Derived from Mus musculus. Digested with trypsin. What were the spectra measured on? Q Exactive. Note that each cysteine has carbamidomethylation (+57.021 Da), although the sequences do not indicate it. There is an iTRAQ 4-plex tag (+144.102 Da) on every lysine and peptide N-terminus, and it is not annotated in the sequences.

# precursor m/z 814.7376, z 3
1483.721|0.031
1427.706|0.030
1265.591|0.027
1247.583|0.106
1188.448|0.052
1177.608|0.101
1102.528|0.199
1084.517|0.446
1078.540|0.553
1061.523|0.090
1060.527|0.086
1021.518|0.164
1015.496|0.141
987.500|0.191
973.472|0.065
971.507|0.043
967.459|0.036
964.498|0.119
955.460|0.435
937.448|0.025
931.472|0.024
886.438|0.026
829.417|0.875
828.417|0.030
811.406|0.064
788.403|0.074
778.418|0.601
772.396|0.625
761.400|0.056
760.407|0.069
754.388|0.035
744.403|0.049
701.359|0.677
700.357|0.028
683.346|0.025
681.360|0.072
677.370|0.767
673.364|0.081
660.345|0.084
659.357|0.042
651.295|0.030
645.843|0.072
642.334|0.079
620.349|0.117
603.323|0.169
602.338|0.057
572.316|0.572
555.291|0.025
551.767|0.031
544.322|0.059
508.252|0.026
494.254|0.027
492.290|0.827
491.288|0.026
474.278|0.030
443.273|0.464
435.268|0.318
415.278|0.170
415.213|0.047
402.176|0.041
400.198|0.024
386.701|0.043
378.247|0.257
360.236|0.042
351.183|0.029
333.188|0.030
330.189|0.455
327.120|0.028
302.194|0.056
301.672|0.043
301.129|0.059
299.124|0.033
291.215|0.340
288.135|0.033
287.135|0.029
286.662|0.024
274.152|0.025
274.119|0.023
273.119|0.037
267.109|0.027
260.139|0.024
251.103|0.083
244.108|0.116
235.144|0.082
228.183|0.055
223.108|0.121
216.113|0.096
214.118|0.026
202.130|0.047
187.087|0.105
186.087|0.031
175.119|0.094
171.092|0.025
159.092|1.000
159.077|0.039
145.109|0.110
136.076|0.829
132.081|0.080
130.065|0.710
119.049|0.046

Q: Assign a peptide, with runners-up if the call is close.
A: GQIEEAGWSYVGGWTGQGGSK
How sure: 99%

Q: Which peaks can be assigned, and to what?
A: {"159.092": "immonium W", "829.417": "b7", "136.076": "immonium Y", "492.290": "y4", "677.370": "y6", "701.359": "b5", "772.396": "b6", "778.418": "y7", "572.316": "b4", "1078.540": "y10", "443.273": "b3", "330.189": "b2", "1084.517": "b9-H2O", "291.215": "y1", "435.268": "y3", "378.247": "y2", "1102.528": "b9", "987.500": "a8", "415.278": "a3", "603.323": "y5-NH3", "1021.518": "y9", "1015.496": "b8", "223.108": "internal SY-CO", "964.498": "y8", "620.349": "y5", "244.108": "internal GW", "145.109": "whole tag", "1247.583": "b10-H2O", "1177.608": "y11", "216.113": "internal GW-CO", "1061.523": "y10-NH3", "1060.527": "y10-H2O", "660.345": "y6-NH3", "251.103": "internal SY", "673.364": "a5", "760.407": "y7-H2O", "811.406": "b7-H2O", "301.129": "internal GGW", "544.322": "a4", "602.338": "y5-H2O", "302.194": "a2", "744.403": "a6", "202.130": "b1", "301.672": "y5-H2O++", "659.357": "y6-H2O", "360.236": "y2-H2O", "402.176": "internal AGWS", "159.077": "internal TG", "754.388": "b6-H2O", "288.135": "internal WT", "186.087": "internal GQ", "474.278": "y4-H2O", "1427.706": "y13", "287.135": "internal TGQ", "1265.591": "b10", "214.118": "internal VGG", "555.291": "b4-NH3", "683.346": "b5-H2O", "260.139": "internal WT-CO", "400.198": "internal VGGW", "274.119": "internal WS"}

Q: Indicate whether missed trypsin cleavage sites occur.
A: The peptide contains none.

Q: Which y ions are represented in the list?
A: y1, y2, y3, y4, y5, y6, y7, y8, y9, y10, y11 and y13.